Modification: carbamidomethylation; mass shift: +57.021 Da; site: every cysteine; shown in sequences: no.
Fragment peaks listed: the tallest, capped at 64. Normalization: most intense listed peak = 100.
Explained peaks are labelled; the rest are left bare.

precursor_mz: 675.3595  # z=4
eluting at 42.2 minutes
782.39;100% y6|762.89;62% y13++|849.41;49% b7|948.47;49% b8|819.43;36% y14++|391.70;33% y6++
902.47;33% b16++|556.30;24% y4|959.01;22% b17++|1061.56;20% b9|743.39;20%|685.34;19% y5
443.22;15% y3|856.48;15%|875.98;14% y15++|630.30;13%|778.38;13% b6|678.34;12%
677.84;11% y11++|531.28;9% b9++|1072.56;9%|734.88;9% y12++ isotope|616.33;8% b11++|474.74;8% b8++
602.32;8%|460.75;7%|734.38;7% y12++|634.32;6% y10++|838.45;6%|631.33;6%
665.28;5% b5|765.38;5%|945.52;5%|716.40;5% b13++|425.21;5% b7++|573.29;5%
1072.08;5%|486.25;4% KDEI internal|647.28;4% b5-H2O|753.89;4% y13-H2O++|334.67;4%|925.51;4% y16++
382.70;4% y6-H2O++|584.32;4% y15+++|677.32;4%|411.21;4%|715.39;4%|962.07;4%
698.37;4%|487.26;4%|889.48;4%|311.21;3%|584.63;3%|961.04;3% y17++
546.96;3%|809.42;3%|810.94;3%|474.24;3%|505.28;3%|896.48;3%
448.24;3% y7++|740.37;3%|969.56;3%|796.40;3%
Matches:
* YDRETIAVLLGISKDEIPEIMHR: firm, 99%
Elemental formula: C119H196N32O37S; Mass error: -2.6 ppm; Bond coverage: 14 of 22; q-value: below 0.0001; Measured neutral mass: 2697.409 Da; Residues the ladder does not order: Y1-T5, K14-E16, M21-R23

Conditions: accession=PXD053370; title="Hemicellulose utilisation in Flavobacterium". Sample source (organism): Flavobacterium sp. F52. The sample: strain: DSM2064 (UW101); material: whole cells; medium: minimal A medium with xyloglucan. The sample was digested using trypsin. The data come from Orbitrap Fusion.